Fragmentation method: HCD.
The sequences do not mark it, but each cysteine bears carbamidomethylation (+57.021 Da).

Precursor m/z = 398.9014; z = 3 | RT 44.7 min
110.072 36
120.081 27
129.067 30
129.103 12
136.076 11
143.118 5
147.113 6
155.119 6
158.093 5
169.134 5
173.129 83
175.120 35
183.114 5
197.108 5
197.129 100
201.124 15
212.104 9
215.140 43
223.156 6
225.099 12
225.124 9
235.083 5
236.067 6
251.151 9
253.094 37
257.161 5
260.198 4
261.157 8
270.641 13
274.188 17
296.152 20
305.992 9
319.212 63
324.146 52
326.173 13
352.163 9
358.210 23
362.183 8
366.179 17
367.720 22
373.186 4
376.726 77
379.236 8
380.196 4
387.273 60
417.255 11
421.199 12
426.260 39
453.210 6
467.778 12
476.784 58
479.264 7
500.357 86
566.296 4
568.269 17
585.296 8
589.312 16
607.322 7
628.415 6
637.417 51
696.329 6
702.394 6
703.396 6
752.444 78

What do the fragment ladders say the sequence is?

The precursor ion (m/z 398.9014, charge 3+) has a neutral mass of 1193.682 Da.

y ladder (C-terminus first), start = water + proton (19.018):
y1 175.120: +156.102 = R
y2 274.188: +99.068 = V
y3 387.273: +113.085 = L/I
y4 500.357: +113.084 = L/I
y5 637.417: +137.060 = H
y6 752.444: +115.027 = D
Difference between MH+ and the last y ion: 442.25 = a stretch that the mass alone does not identify

Together the steps give [gap 442.25]DHLLVR, with each open stretch written as its mass. Any L could be I.

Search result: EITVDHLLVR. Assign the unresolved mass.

442.25 Da is EITV, whose residues add up to 442.243.
The whole peptide comes to 1193.677 Da, against 1193.682 measured.

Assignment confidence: confident, 99%
Identified fragments: 175.120 [y1]; 274.188 [y2]; 387.273 [y3]; 500.357 [y4]; 637.417 [y5]; 319.212 [y5^2]; 752.444 [y6]; 376.726 [y6^2]; 426.260 [y7^2]; 476.784 [y8^2]; 158.093 [y1-17]; 257.161 [y2-17]; 367.720 [y6-18^2]; 417.255 [y7-18^2]; 467.778 [y8-18^2]; 225.124 [b2-18]; 326.173 [b3-18]; 215.140 [a2]; 173.129 [int TV-28]; 183.114 [int TV-18]; 201.124 [int TV]; 223.156 [int HL-28]; 225.099 [int DH-28]; 251.151 [int HL]; 253.094 [int DH]; 352.163 [int VDH]; 366.179 [int DHL]; 453.210 [int TVDH]; 479.264 [int DHLL]; 110.072 [Imm-H]